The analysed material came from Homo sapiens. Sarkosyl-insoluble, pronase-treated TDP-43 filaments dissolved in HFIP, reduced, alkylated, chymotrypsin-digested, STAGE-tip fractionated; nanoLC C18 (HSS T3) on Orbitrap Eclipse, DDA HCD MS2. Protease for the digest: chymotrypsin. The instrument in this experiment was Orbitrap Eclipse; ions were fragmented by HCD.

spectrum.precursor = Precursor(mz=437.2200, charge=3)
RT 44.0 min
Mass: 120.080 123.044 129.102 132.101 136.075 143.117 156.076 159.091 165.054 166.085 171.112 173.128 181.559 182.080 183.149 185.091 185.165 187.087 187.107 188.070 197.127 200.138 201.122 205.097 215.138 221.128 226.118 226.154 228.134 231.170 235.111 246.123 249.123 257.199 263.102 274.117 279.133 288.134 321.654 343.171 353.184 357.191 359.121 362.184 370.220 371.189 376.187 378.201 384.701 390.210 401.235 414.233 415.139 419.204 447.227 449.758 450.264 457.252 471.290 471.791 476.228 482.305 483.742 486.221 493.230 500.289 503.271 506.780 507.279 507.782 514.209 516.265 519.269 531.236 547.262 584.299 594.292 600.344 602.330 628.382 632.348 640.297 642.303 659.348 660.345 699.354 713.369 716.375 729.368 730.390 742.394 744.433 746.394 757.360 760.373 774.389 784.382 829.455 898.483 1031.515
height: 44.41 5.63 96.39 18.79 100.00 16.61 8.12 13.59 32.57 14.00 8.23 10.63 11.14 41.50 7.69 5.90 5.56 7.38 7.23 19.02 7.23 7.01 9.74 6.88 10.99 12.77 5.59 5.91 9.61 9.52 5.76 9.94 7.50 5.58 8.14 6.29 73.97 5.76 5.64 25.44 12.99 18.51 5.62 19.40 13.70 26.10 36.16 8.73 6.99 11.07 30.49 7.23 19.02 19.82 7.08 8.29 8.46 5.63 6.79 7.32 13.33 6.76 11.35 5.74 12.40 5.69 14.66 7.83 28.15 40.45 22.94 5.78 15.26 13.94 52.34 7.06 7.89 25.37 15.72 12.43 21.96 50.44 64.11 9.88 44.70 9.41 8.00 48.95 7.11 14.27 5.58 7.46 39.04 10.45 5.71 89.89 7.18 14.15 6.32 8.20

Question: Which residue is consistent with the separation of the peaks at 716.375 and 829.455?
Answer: The residue mass of leucine or isoleucine (L/I) is 113.084, which matches the gap of 113.080.

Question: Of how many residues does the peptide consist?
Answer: It contains 12 residues.

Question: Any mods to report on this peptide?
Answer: No, there is none to report.

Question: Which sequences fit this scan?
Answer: KKMDVGGLSDPY [0.99]

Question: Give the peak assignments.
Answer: 129.10 b2++, 136.08 Imm-Y, 182.08 y1, 228.13 GGL internal, 257.20 b2, 279.13 y2, 516.27 b10++, 602.33 b5, 659.35 b6, 699.35 b7-NH3, 716.38 b7, 829.46 b8, 898.48 b9-H2O, 1031.52 b10